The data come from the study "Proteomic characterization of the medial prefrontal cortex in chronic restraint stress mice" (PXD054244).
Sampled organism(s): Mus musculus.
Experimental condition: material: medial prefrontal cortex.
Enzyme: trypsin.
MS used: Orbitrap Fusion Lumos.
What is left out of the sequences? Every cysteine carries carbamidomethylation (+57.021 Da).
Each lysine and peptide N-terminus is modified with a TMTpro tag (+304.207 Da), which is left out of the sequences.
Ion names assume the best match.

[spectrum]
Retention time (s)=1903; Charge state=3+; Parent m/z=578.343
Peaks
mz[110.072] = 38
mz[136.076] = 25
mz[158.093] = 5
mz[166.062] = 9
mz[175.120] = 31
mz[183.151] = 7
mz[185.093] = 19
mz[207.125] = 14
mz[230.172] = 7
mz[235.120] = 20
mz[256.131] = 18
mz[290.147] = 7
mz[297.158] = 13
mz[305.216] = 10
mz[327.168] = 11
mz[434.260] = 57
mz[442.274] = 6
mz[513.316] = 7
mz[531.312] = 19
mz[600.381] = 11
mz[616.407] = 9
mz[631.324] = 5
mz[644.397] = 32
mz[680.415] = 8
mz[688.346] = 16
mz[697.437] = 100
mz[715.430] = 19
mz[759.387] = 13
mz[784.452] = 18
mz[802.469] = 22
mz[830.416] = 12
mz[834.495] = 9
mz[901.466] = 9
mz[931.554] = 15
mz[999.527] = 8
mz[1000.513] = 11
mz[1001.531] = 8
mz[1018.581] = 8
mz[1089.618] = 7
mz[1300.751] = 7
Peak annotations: immonium H = 110.072; y1-NH3 = 158.093; y1 = 175.120; internal SP = 185.093; internal PH-CO = 207.125; internal PH = 235.120; internal ASP = 256.131; internal PAQ = 297.158; tag ion = 305.216; b1 = 434.260; b2 = 531.312; y5 = 600.381; a3 = 616.407; b3 = 644.397; y6-NH3 = 680.415; y6 = 697.437; b4 = 715.430; b5-H2O = 784.452; b5 = 802.469; y7 = 834.495; y8 = 931.554; y9 = 1018.581; y10 = 1089.618
Matches: {"EPLASPHPAQLLR": "99%"}
Modified residues: only the fixed ones | Molecular formula: C72[13C]7H130N20[15N]2O21 | Share of listed intensity explained: 75% | Bond coverage: 9 of 12 | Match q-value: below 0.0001 | Species: Mus musculus | Measured neutral mass: 1732.007 Da